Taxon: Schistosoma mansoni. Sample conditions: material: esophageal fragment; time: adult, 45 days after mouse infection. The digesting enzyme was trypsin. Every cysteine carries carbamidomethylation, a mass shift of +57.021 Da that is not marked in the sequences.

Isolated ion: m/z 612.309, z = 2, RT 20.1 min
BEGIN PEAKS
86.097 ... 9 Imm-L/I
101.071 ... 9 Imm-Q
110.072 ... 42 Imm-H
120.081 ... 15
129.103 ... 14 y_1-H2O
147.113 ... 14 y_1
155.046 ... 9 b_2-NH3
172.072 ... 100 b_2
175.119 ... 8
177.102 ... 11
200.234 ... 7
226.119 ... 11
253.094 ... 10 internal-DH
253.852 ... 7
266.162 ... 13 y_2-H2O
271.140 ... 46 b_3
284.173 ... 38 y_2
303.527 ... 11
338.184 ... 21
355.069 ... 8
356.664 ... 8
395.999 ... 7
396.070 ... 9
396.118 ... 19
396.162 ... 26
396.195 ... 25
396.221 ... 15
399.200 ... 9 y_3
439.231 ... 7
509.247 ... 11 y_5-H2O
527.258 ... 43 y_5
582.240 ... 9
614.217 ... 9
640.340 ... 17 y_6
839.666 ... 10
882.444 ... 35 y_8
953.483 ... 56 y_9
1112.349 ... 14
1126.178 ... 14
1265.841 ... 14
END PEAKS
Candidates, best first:
  GNVANQIGADHK (99%)
PTMs: none
Elemental formula: C50H82N18O18
Theoretical neutral mass: 1222.6054 Da
Bond coverage: 8 of 11
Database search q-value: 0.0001
Protein: cysteine desulfurase (G4LZ70)
Protein positions: 95-106
Protein's organism: Schistosoma mansoni
Neutral mass: 1222.603 Da